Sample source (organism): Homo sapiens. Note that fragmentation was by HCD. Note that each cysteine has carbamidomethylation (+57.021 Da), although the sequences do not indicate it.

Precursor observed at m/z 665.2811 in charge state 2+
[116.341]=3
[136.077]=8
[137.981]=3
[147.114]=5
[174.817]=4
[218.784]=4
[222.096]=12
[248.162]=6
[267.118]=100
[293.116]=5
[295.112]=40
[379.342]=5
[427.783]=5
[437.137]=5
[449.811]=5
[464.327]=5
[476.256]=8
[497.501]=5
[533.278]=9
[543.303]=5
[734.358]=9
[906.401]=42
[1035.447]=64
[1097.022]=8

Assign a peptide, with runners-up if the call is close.
#1 MYEGDNSGPMTK (confident, 99%)

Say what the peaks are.
267.12 a2, 1035.45 y10, 906.40 y9, 295.11 b2, 734.36 y7, 533.28 y5, 136.08 imm Y, 476.26 y4, 248.16 y2, 147.11 y1, 293.12 internal-YE

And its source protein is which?
Protein FAM3B (FAM3B, P58499), residues 129 to 140.

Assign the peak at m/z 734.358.
At m/z 734.358: y7, corresponding to the last 7 residues (NSGPMTK), charge 1+.